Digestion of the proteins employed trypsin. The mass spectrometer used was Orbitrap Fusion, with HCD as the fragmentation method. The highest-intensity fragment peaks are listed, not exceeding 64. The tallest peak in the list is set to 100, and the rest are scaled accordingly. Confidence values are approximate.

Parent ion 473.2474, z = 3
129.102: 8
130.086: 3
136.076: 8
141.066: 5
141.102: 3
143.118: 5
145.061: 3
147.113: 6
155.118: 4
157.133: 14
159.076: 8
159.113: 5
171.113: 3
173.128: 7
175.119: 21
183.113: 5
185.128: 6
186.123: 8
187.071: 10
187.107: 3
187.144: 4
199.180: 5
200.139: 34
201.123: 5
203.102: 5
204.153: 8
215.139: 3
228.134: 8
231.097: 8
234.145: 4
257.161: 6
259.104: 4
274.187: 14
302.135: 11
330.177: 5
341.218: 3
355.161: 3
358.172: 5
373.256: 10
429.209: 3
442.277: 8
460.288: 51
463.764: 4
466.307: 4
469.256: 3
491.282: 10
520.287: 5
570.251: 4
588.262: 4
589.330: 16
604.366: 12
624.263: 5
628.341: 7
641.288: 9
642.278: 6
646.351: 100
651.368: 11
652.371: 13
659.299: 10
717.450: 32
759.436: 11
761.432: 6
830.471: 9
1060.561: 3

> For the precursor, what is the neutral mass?
With 1.00728 as the proton mass, (m/z − 1.00728) × 3 = 1416.720 Da.

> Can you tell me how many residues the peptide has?
Its length is 14 residues.

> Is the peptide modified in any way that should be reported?
No, there is none to report.

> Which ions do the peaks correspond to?
y1+	175.119
y2+	274.187
y3+	373.256
y4+	460.288
y5+	589.330
y6+	646.351
y7+	759.436
y8+	830.471
y10+	1060.561
b2+	145.061
b3+	259.104
b4+	358.172
b6+	588.262
b7+	659.299
y2-NH3+	257.161
y4-H2O+	442.277
y6-H2O+	628.341
b6-H2O+	570.251
b7-H2O+	641.288
b7-NH3+	642.278
a4+	330.177
int. IG-CO	143.118
int. AI-CO	157.133
int. GE-CO	159.076
int. SV-CO	159.113
int. IG	171.113
int. VT-CO	173.128
int. VT-H2O	183.113
int. AI	185.128
int. GE	187.071
int. SV	187.107
int. VT	201.123
int. TE-CO	203.102
int. TE	231.097
int. TEA	302.135

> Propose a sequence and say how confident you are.
GSNVTEAIGESVVR (firm)

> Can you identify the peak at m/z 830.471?
The peak at m/z 830.471 belongs to y8+, i.e. the last 8 residues (AIGESVVR), charge 1+.

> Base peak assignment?
The signal at m/z 646.351 corresponds to y6+, namely the last 6 residues (GESVVR), charge 1+.

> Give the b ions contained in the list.
b2, b3, b4, b6 and b7.

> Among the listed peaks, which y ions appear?
y1, y2, y3, y4, y5, y6, y7, y8 and y10.